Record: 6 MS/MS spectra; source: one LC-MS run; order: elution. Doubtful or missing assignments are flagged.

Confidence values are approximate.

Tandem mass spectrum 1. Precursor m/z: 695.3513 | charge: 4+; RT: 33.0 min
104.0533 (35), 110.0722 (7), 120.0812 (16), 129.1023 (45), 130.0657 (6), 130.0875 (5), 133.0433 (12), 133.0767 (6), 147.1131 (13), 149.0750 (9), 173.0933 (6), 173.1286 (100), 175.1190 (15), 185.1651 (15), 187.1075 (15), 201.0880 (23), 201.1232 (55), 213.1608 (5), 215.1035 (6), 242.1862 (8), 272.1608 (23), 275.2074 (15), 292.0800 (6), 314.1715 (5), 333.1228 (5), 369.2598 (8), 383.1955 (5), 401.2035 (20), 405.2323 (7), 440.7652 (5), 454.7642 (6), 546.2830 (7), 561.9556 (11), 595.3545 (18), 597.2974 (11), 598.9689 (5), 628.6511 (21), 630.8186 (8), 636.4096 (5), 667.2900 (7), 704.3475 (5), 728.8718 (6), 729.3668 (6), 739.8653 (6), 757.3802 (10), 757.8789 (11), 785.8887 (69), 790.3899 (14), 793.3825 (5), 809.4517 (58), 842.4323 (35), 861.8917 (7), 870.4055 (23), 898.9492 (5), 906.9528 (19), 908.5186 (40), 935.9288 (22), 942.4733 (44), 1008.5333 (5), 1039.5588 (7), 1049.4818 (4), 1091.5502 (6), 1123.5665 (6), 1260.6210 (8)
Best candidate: LVRPEVDVMC(+57.02)TAFHDNEETFLKK [0.90]
Matched intensity: 42%
Matched peaks:
104.0533 35 Imm-M
110.0722 7 Imm-H
120.0812 16 Imm-F
129.1023 45 y1-H2O
130.0657 6 ?
130.0875 5 y1-NH3
133.0433 12 Imm-C(cam)
133.0767 6 ?
147.1131 13 y1
149.0750 9 ?
173.0933 6 ?
173.1286 100 ?
175.1190 15 ?
185.1651 15 a2
187.1075 15 ?
201.0880 23 ?
201.1232 55 ?
213.1608 5 b2
215.1035 6 ?
242.1862 8 ?
272.1608 23 ?
275.2074 15 y2
292.0800 6 ?
314.1715 5 int VDV
333.1228 5 int C(+57.02)TA
369.2598 8 b3
383.1955 5 ?
401.2035 20 ?
405.2323 7 b7++
440.7652 5 ?
454.7642 6 b8++
546.2830 7 ?
561.9556 11 ?
595.3545 18 b5
597.2974 11 ?
598.9689 5 ?
628.6511 21 ?
630.8186 8 y10++
636.4096 5 y5
667.2900 7 ?
704.3475 5 y11++
728.8718 6 ?
729.3668 6 ?
739.8653 6 y12++
757.3802 10 ?
757.8789 11 ?
785.8887 69 ?
790.3899 14 y13++
793.3825 5 ?
809.4517 58 b7
842.4323 35 ?
861.8917 7 y14-NH3++
870.4055 23 y14++
898.9492 5 ?
906.9528 19 ?
908.5186 40 b8
935.9288 22 y15++
942.4733 44 ?
1008.5333 5 y8
1039.5588 7 b9
1049.4818 4 ?
1091.5502 6 ?
1123.5665 6 y9
1260.6210 8 y10

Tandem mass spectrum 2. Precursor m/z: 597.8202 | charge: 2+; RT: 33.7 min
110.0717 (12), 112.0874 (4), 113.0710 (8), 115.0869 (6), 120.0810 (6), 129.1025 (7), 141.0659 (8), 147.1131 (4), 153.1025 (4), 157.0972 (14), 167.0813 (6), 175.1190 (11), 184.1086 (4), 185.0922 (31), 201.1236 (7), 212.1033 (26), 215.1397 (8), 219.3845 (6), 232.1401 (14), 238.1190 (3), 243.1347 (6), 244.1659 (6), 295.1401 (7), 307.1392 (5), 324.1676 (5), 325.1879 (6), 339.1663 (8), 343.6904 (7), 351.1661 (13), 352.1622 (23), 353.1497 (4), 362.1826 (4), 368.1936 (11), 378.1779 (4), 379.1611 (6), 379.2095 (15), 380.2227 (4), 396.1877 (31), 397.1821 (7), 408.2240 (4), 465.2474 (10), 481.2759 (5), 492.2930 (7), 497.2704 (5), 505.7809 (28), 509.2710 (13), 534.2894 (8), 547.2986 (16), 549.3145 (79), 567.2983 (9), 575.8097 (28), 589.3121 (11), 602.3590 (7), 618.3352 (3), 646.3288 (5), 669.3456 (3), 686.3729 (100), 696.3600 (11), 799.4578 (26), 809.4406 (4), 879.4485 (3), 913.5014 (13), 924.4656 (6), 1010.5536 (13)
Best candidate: (+26.02)-TGPNLHGLFGR [0.85]
Matched intensity: 68%
Matched peaks:
110.0717 12 Imm-H
112.0874 4 Imm-R-NH3
113.0710 8 ?
115.0869 6 ?
120.0810 6 Imm-F
129.1025 7 ?
141.0659 8 ?
147.1131 4 ?
153.1025 4 ?
157.0972 14 a2
167.0813 6 b2-H2O
175.1190 11 y1
184.1086 4 int PN-CO
185.0922 31 b2
201.1236 7 ?
212.1033 26 int PN
215.1397 8 ?
219.3845 6 ?
232.1401 14 y2
238.1190 3 ?
243.1347 6 ?
244.1659 6 ?
295.1401 7 ?
307.1392 5 ?
324.1676 5 ?
325.1879 6 int PNL
339.1663 8 ?
343.6904 7 y6++
351.1661 13 ?
352.1622 23 ?
353.1497 4 ?
362.1826 4 y3-NH3
368.1936 11 a4
378.1779 4 b4-H2O
379.1611 6 b4-NH3
379.2095 15 y3
380.2227 4 ?
396.1877 31 b4
397.1821 7 ?
408.2240 4 ?
465.2474 10 ?
481.2759 5 a5
492.2930 7 y4
497.2704 5 y9-NH3++
505.7809 28 y9++
509.2710 13 b5
534.2894 8 y10++
547.2986 16 ?
549.3145 79 y5
567.2983 9 ?
575.8097 28 ?
589.3121 11 precursor-NH3++
602.3590 7 ?
618.3352 3 a6
646.3288 5 b6
669.3456 3 y6-NH3
686.3729 100 y6
696.3600 11 ?
799.4578 26 y7
809.4406 4 ?
879.4485 3 ?
913.5014 13 y8
924.4656 6 ?
1010.5536 13 y9

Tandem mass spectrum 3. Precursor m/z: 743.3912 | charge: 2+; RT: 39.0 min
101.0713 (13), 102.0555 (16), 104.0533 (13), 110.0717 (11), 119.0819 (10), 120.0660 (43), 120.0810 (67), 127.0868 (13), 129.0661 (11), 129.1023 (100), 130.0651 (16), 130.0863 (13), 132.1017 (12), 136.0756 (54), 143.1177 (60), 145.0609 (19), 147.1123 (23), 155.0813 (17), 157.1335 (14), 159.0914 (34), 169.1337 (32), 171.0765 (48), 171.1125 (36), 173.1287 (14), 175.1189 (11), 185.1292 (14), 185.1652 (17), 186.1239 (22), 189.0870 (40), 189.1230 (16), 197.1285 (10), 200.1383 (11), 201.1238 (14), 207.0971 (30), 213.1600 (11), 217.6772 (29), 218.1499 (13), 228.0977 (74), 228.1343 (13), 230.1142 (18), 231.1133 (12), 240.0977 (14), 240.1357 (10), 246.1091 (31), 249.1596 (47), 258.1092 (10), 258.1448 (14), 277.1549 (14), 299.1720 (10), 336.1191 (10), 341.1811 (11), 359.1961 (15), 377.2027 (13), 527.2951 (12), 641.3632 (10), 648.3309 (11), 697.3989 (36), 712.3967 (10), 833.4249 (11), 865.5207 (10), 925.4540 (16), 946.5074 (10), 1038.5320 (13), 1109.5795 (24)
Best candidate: IYGKWYNLAIGST [0.99]
Matched intensity: 30%
Matched peaks:
101.0713 13 ?
102.0555 16 y1-H2O
104.0533 13 ?
110.0717 11 ?
119.0819 10 ?
120.0660 43 y1
120.0810 67 ?
127.0868 13 ?
129.0661 11 ?
129.1023 100 ?
130.0651 16 ?
130.0863 13 ?
132.1017 12 ?
136.0756 54 Imm-Y
143.1177 60 ?
145.0609 19 ?
147.1123 23 ?
155.0813 17 ?
157.1335 14 ?
159.0914 34 Imm-W
169.1337 32 ?
171.0765 48 ?
171.1125 36 ?
173.1287 14 ?
175.1189 11 ?
185.1292 14 ?
185.1652 17 ?
186.1239 22 ?
189.0870 40 y2-H2O
189.1230 16 ?
197.1285 10 ?
200.1383 11 ?
201.1238 14 ?
207.0971 30 y2
213.1600 11 ?
217.6772 29 ?
218.1499 13 ?
228.0977 74 ?
228.1343 13 ?
230.1142 18 ?
231.1133 12 ?
240.0977 14 ?
240.1357 10 int IGS-H2O
246.1091 31 y3-H2O
249.1596 47 a2
258.1092 10 ?
258.1448 14 int IGS
277.1549 14 b2
299.1720 10 int NLA
336.1191 10 ?
341.1811 11 ?
359.1961 15 y4-H2O
377.2027 13 y4
527.2951 12 ?
641.3632 10 ?
648.3309 11 ?
697.3989 36 ?
712.3967 10 ?
833.4249 11 ?
865.5207 10 ?
925.4540 16 b7
946.5074 10 ?
1038.5320 13 b8
1109.5795 24 b9

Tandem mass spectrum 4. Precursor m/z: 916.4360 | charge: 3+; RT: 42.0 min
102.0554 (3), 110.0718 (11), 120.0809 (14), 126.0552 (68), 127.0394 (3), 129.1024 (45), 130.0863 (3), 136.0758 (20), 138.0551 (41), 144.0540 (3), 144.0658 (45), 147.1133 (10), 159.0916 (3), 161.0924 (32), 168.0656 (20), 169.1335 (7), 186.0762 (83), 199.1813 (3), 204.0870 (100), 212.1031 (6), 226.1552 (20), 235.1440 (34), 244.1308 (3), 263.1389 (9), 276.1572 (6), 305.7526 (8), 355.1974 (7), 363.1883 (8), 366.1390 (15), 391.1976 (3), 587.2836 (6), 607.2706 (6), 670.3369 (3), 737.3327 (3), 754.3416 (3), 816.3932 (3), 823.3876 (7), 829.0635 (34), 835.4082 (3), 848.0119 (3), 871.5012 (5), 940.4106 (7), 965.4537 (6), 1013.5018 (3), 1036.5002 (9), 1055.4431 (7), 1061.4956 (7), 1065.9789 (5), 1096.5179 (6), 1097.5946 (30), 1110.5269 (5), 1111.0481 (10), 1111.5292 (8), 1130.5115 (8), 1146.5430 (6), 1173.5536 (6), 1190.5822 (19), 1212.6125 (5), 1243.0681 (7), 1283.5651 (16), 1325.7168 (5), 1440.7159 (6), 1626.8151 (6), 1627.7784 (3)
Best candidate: YVPKEFNAETFTFHADIC(+57.02)TLSEK [0.90]
Matched intensity: 28%
Matched peaks:
102.0554 3 Imm-E
110.0718 11 Imm-H
120.0809 14 Imm-F
126.0552 68 ?
127.0394 3 ?
129.1024 45 y1-H2O
130.0863 3 y1-NH3
136.0758 20 Imm-Y
138.0551 41 ?
144.0540 3 ?
144.0658 45 ?
147.1133 10 y1
159.0916 3 ?
161.0924 32 ?
168.0656 20 ?
169.1335 7 ?
186.0762 83 ?
199.1813 3 ?
204.0870 100 ?
212.1031 6 ?
226.1552 20 ?
235.1440 34 a2
244.1308 3 ?
263.1389 9 b2
276.1572 6 y2
305.7526 8 ?
355.1974 7 ?
363.1883 8 y3
366.1390 15 ?
391.1976 3 ?
587.2836 6 y10++
607.2706 6 ?
670.3369 3 ?
737.3327 3 ?
754.3416 3 ?
816.3932 3 ?
823.3876 7 ?
829.0635 34 y21+++
835.4082 3 y14++
848.0119 3 ?
871.5012 5 ?
940.4106 7 ?
965.4537 6 y8
1013.5018 3 ?
1036.5002 9 y9
1055.4431 7 ?
1061.4956 7 b9-NH3
1065.9789 5 y18++
1096.5179 6 ?
1097.5946 30 ?
1110.5269 5 ?
1111.0481 10 ?
1111.5292 8 ?
1130.5115 8 y19++
1146.5430 6 ?
1173.5536 6 y10
1190.5822 19 ?
1212.6125 5 ?
1243.0681 7 y21++
1283.5651 16 ?
1325.7168 5 ?
1440.7159 6 ?
1626.8151 6 ?
1627.7784 3 ?

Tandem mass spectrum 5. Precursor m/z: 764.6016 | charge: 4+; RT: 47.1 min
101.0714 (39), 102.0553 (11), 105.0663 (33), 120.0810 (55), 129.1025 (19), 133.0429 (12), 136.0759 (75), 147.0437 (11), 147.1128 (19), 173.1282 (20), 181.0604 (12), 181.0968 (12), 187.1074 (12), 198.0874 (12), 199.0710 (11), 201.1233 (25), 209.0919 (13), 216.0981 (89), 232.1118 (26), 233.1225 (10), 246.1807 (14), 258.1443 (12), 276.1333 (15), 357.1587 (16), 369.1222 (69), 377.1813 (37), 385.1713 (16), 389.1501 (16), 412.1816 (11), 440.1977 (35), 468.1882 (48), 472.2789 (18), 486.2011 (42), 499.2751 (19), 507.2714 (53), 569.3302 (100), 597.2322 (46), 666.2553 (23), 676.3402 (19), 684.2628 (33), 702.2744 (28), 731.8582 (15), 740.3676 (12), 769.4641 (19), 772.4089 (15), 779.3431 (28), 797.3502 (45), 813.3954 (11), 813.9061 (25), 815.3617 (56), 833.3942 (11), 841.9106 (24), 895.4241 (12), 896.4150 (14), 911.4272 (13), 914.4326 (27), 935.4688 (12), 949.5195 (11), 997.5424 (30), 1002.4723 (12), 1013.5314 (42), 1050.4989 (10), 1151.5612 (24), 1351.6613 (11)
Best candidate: ALYDAELSQMQTHISDTSVVLSM(+15.99)DNN(+0.98)R [0.15]; else ALYDAELSQM(+15.99)QTHISDTSVVLSMDN(+0.98)NR [0.10]; else ALYDAELSQMQTHISDTSVVLSM(+15.99)DN(+0.98)NR [0.10]
Positional isomers that this scan does not fully resolve.
Matched peaks under the best match:
101.0714 39 Imm-Q
102.0553 11 Imm-E
105.0663 33 ?
120.0810 55 ?
129.1025 19 ?
133.0429 12 ?
136.0759 75 Imm-Y
147.0437 11 ?
147.1128 19 ?
173.1282 20 ?
181.0604 12 ?
181.0968 12 ?
187.1074 12 ?
198.0874 12 ?
199.0710 11 ?
201.1233 25 ?
209.0919 13 ?
216.0981 89 ?
232.1118 26 ?
233.1225 10 ?
246.1807 14 ?
258.1443 12 ?
276.1333 15 ?
357.1587 16 ?
369.1222 69 ?
377.1813 37 ?
385.1713 16 ?
389.1501 16 ?
412.1816 11 ?
440.1977 35 ?
468.1882 48 ?
472.2789 18 ?
486.2011 42 ?
499.2751 19 ?
507.2714 53 ?
569.3302 100 ?
597.2322 46 ?
666.2553 23 y5
676.3402 19 ?
684.2628 33 ?
702.2744 28 ?
731.8582 15 ?
740.3676 12 ?
769.4641 19 ?
772.4089 15 ?
779.3431 28 ?
797.3502 45 ?
813.3954 11 ?
813.9061 25 ?
815.3617 56 ?
833.3942 11 ?
841.9106 24 ?
895.4241 12 ?
896.4150 14 ?
911.4272 13 ?
914.4326 27 ?
935.4688 12 ?
949.5195 11 ?
997.5424 30 ?
1002.4723 12 ?
1013.5314 42 ?
1050.4989 10 ?
1151.5612 24 ?
1351.6613 11 ?

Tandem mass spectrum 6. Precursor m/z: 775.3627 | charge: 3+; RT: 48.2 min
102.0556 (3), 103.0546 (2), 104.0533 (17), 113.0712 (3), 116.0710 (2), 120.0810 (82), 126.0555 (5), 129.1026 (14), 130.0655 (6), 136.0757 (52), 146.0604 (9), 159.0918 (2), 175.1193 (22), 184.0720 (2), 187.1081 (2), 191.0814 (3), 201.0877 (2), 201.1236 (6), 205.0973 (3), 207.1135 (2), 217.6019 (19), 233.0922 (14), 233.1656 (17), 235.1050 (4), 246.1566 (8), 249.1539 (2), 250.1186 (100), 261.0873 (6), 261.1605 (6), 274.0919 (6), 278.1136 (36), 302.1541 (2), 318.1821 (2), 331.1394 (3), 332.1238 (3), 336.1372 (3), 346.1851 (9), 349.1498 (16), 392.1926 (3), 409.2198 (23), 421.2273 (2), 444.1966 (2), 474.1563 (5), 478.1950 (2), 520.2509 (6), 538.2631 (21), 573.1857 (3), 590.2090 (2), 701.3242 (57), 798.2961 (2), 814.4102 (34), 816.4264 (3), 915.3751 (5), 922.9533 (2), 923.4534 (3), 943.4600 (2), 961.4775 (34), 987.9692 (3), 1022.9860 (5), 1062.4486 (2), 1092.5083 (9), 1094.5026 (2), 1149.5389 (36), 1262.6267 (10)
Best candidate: NYAEAKDVFLGMFLYEYAR plus an aluminium ion in place of three protons (+23.958 Da), site not determined [0.90]
Matched peaks:
102.0556 3 Imm-E
103.0546 2 ?
104.0533 17 Imm-M
113.0712 3 ?
116.0710 2 ?
120.0810 82 Imm-F
126.0555 5 ?
129.1026 14 ?
130.0655 6 ?
136.0757 52 Imm-Y
146.0604 9 ?
159.0918 2 ?
175.1193 22 y1
184.0720 2 ?
187.1081 2 ?
191.0814 3 ?
201.0877 2 ?
201.1236 6 ?
205.0973 3 ?
207.1135 2 ?
217.6019 19 ?
233.0922 14 ?
233.1656 17 int FL-CO
235.1050 4 ?
246.1566 8 y2
249.1539 2 ?
250.1186 100 a2
261.0873 6 b2-NH3
261.1605 6 int FL
274.0919 6 ?
278.1136 36 b2
302.1541 2 int LGM
318.1821 2 int FLG
331.1394 3 b3-H2O
332.1238 3 b3-NH3
336.1372 3 int GMF
346.1851 9 ?
349.1498 16 b3
392.1926 3 y3-NH3
409.2198 23 y3
421.2273 2 ?
444.1966 2 ?
474.1563 5 ?
478.1950 2 ?
520.2509 6 y4-H2O
538.2631 21 y4
573.1857 3 b5
590.2090 2 ?
701.3242 57 y5
798.2961 2 b7-H2O
814.4102 34 y6
816.4264 3 ?
915.3751 5 b8
922.9533 2 ?
923.4534 3 ?
943.4600 2 y7-H2O
961.4775 34 y7
987.9692 3 ?
1022.9860 5 ?
1062.4486 2 b9
1092.5083 9 y8
1094.5026 2 ?
1149.5389 36 y9
1262.6267 10 y10

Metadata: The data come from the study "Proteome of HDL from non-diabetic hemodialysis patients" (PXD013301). The origin of the sample is Homo sapiens. Sample conditions: material: HDL from plasma; clinical group: hemodialysis, non-diabetic. Digestion enzyme: trypsin. Instrument = Q Exactive.